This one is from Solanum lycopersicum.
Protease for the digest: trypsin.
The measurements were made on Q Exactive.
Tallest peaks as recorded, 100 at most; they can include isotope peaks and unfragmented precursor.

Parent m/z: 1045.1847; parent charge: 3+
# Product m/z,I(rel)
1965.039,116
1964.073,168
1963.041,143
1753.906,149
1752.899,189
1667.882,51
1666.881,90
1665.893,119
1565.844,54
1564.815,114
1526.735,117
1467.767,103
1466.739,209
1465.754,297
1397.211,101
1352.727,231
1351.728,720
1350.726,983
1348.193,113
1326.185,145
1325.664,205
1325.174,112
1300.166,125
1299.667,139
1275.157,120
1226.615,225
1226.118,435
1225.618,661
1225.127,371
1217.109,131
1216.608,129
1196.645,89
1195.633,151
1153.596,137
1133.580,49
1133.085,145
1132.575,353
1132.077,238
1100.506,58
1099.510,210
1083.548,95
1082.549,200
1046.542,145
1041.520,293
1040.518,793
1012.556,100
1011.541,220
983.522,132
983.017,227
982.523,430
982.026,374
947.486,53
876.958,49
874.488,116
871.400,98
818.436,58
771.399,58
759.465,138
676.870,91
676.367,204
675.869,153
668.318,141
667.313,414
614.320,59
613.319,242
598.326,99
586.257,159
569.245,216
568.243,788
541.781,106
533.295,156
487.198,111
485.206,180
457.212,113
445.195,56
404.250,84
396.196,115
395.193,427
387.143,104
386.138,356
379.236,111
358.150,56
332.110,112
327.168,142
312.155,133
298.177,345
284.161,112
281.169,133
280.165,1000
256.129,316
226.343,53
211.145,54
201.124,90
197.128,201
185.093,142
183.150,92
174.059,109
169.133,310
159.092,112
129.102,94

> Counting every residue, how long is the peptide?
Peptide length = 27 residues.

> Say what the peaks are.
404.25 y3 +KEK, 533.30 y4 +E, 759.47 y6 +LI, 874.49 y7 +D, 1011.54 y8 +H, 1350.73 y11 +PEI, 675.87 y11^2, 1465.75 y12 +D, 1564.82 y13 +V, 1665.89 y14 +T, 1752.90 y15 +S, 876.96 y15^2, 1963.04 y17 +PL, 982.03 y17^2, 1132.08 y20^2 +GNE, 1225.13 y21^2 +W, 1325.17 y23^2 +TV, 174.06 b1 +[+42.0106]-M, 386.14 b3 +DP, 485.21 b4 +V, 586.26 b5 +T, 871.40 b7 +VW, 129.10 y1-18, 1216.61 y21-17^2, 568.24 b5-18, 667.31 b6-18, 457.21 a4, 169.13 internal PV-28, 183.15 internal PL-28, 197.13 internal PV, 201.12 internal VT, 211.15 internal PL, 280.17 internal PVT-18, 298.18 internal PVT, 312.16 internal DPV, 358.15 internal WGN, 613.32 internal PLSTVD, 159.09 Imm-W, 281.17 internal PVT-18+i, 387.14 b3+i, 569.25 b5-18+i, 614.32 internal PLSTVD+i, 668.32 b6-18+i, 676.37 y11^2+i, 676.87 y11^2+2i, 982.52 y17^2+i, 983.02 y17^2+2i, 983.52 y17^2+3i, 1132.58 y20^2+i, 1133.09 y20^2+2i, 1133.58 y20^2+3i, 1217.11 y21-17^2+i, 1225.62 y21^2+i, 1226.12 y21^2+2i, 1226.62 y21^2+3i, 1325.66 y23^2+i, 1351.73 y11+i, 1352.73 y11+2i, 1753.91 y15+i

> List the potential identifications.
1. [+42.0106]-MDPVTVWGNEPLSTVDPEIHDLIEKEK (prob. 0.99)

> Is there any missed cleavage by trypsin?
The sequence shows 1: after K25.

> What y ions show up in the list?
y3, y4, y6, y7, y8, y11, y12, y13, y14, y15, y17, y20, y21 and y23.

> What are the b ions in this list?
b1, b3, b4, b5 and b7.